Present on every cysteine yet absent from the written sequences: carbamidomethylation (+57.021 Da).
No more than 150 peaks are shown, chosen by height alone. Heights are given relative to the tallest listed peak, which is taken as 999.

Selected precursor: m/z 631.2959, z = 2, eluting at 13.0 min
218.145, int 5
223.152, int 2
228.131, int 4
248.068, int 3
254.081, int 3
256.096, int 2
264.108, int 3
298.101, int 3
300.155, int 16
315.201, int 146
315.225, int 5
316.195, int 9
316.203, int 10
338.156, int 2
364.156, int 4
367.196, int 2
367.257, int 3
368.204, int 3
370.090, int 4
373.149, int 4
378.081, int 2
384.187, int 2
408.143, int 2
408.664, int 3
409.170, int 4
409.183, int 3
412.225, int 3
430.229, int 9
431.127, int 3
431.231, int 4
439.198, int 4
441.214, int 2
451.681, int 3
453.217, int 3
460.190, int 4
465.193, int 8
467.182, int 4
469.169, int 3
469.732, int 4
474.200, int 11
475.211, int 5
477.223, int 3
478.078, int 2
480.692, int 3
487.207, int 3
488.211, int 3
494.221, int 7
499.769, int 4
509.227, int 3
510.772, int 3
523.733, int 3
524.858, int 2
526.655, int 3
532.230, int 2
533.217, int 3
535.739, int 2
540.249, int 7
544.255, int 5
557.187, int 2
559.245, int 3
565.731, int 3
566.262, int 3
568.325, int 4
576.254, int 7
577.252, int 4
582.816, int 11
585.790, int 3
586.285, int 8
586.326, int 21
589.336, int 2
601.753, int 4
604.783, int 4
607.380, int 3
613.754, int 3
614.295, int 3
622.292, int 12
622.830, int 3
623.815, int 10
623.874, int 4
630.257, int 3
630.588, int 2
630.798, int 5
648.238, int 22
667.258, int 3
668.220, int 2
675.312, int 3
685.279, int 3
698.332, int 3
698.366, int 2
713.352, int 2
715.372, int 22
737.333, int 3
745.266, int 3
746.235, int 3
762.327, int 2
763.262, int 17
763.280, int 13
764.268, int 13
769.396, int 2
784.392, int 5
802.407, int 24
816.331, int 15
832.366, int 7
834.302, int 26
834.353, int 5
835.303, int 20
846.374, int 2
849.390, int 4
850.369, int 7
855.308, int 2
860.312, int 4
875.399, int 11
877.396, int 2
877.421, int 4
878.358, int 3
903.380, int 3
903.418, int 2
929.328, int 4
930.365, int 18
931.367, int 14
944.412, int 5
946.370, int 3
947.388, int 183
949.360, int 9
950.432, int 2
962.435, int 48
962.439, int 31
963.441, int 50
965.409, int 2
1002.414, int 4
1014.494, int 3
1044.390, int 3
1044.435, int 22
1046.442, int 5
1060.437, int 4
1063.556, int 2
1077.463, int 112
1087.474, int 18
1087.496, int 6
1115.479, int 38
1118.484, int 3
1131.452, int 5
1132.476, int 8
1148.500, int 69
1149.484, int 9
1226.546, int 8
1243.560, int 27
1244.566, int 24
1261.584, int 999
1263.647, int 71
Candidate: LADCSERDPAK
Match confidence: 0.99
PTMs: only the fixed ones
Monoisotopic mass: 1260.5769 Da
Explained intensity: 72%
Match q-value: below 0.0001
Protein: DNA gyrase subunit B (gyrB, B8GXQ0)
Protein positions: 424-434
Residues the ladder does not order: none
Annotation:
- 315.201: y3 +PAK
- 430.229: y4 +D
- 586.326: y5 +R
- 715.372: y6 +E
- 802.407: y7 +S
- 962.435: y8 +C
- 1077.463: y9 +D
- 1148.500: y10 +A
- 300.155: b3 +LAD
- 460.190: b4 +C
- 832.366: b7 +SER
- 947.388: b8 +D
- 474.200: b8^2+
- 1044.435: b9 +P
- 1115.479: b10 +A
- 568.325: y5-18
- 784.392: y7-18
- 1060.437: y9-17
- 930.365: b8-17
- 465.193: b8-18^2+
- 622.292: parent-18^2+
- 1261.584: parent
- 488.211: internal-SERD
- 533.217: internal-CSER
- 316.203: y3 iso1
- 431.231: y4 iso1
- 931.367: b8-17 iso1
- 963.441: y8 iso1

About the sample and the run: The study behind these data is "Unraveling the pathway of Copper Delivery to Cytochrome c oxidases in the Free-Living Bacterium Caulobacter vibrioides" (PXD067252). The sample analysed here came from Caulobacter vibrioides NA1000. Conditions of this sample: strain: NA1000; material: whole cells. Proteolytic enzyme: trypsin. Instrument: timsTOF Pro.